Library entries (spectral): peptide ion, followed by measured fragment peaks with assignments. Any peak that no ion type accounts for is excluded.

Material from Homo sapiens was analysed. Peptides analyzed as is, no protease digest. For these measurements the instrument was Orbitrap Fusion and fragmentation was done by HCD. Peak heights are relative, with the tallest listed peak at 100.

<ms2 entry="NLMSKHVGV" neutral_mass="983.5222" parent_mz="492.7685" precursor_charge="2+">
<moz>84.080 86.096 87.055 104.053 110.071 118.086 175.108 200.139 209.140 228.134 237.134 370.197 411.236 452.263 484.252 626.362 693.348 757.403</moz>
<i>15 68 9 8 32 5 4 100 6 29 8 3 8 4 3 15 5 17</i>
<ion>"K-NH3 immonium" "L/I immonium" "a1" "M immonium" "H immonium" "y1" "y2" "a2" "internal HV-CO" "b2" "internal HV" "y7-H2O 2+" "y4" "internal SKHV" "parent-NH3 2+" "y6" "b6-H2O" "y7"</ion>
</ms2>
ID confidence: confident

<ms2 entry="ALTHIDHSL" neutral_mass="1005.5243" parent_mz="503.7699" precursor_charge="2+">
<moz>86.096 110.071 132.102 157.133 185.128 201.123 219.134 338.182 361.185 366.177 394.706 411.709 438.221 453.210 471.219 494.762 566.294 584.303 651.346 721.361 822.407</moz>
<i>100 69 15 47 19 7 16 9 13 17 14 19 16 7 9 43 8 9 12 13 14</i>
<ion>"L/I immonium" "H immonium" "y1" "a2" "b2" "y2-H2O" "y2" "y3-H2O" "y6 2+" "internal HID" "b7 2+" "y7 2+" "b8 2+" "y4-H2O" "y4" "parent-H2O 2+" "y5-H2O" "y5" "b6" "y6" "y7"</ion>
</ms2>
ID confidence: confident

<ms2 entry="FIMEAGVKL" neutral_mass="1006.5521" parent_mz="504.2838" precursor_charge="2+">
<moz>84.044 84.081 86.096 101.071 102.055 104.053 120.081 129.066 132.102 228.134 228.171 233.096 233.165 258.109 260.197 261.091 261.160 332.128 357.177 374.207 389.150 416.287 438.737 487.324 495.765 616.367 747.407 860.491 876.467</moz>
<i>10 26 90 3 4 15 89 9 10 5 4 6 72 4 23 8 36 3 4 4 7 6 4 11 6 14 100 8 5</i>
<ion>"E-H2O immonium" "K-NH3 immonium" "L/I immonium" "internal AG-CO" "E immonium" "M immonium" "F immonium" "internal AG" "y1" "internal AGV" "internal VK" "internal ME-CO" "a2" "internal EAG" "y2" "internal ME" "b2" "internal MEA" "internal EAGV" "y7 2+" "internal MEAG" "y4" "b8 2+" "y5" "parent-NH3 2+" "y6" "y7" "y8" "b8"</ion>
</ms2>
ID confidence: confident

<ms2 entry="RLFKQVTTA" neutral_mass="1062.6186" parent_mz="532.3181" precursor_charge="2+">
<moz>84.044 84.081 86.097 101.071 112.087 120.081 173.093 191.103 253.167 292.151 328.206 389.267 417.262 428.265 437.270 478.788 487.793 523.310 523.808 528.332 545.357 645.421 673.415 744.489 772.483 855.522 873.531</moz>
<i>43 100 69 27 11 14 14 47 13 10 19 20 54 15 20 13 23 16 18 15 57 16 39 59 48 13 27</i>
<ion>"Q-NH3 immonium" "K-NH3 immonium" "L/I immonium" "Q immonium" "R-NH3 immonium" "F immonium" "y2-H2O" "y2" "b2-NH3" "y3" "b5-H2O 2+" "a3" "b3" "b7-H2O 2+" "b7 2+" "b8-H2O 2+" "b8 2+" "parent-H2O 2+" "parent-NH3 2+" "b4-NH3" "b4" "a5" "b5" "a6" "b6" "b7-H2O" "b7"</ion>
</ms2>
ID confidence: confident

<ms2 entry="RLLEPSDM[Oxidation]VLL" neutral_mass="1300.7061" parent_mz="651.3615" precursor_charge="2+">
<moz>132.102 245.186 300.119 383.277 447.155 470.731 479.737 484.325 512.320 529.272 585.814 642.355 678.396 696.403 790.401 793.419 794.407 811.431 894.468 958.466 993.539 1029.540 1057.534 1170.615</moz>
<i>6 29 7 12 10 4 19 11 65 42 100 15 4 4 17 7 7 91 15 59 7 29 92 8</i>
<ion>"y1" "y2" "internal PSD" "b3" "internal PSDM[Oxidation]" "b8-H2O 2+" "b8 2+" "a4" "b4" "b9 2+" "b10 2+" "parent-H2O 2+" "b6-H2O" "b6" "y7" "b7-H2O" "b7-NH3" "b7" "b8-CH4SO" "b8" "b9-CH4SO" "a9" "b9" "b10"</ion>
</ms2>
ID confidence: confident

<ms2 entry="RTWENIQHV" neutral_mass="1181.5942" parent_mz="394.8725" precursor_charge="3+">
<moz>86.096 87.055 102.055 110.071 112.087 159.092 222.622 230.161 237.135 241.130 248.648 255.145 258.156 266.125 287.143 365.193 366.177 383.204 389.196 416.240 444.234 496.288 545.284 573.278 593.305 610.331 659.325 670.296 687.320 722.347</moz>
<i>54 12 34 80 15 50 22 15 9 11 8 75 44 9 10 35 61 42 13 32 70 32 24 79 49 50 9 9 100 18</i>
<ion>"L/I immonium" "N immonium" "E immonium" "H immonium" "R-NH3 immonium" "W immonium" "b3 2+" "a2" "y2-H2O" "b2-NH3" "y4 2+" "y2" "b2" "internal QH" "b4 2+" "y3-H2O" "y3-NH3" "y3" "parent-NH3 3+" "a3" "b3" "y4" "a4" "b4" "y5-NH3" "y5" "a5" "b5-NH3" "b5" "y6-NH3"</ion>
</ms2>
ID confidence: confident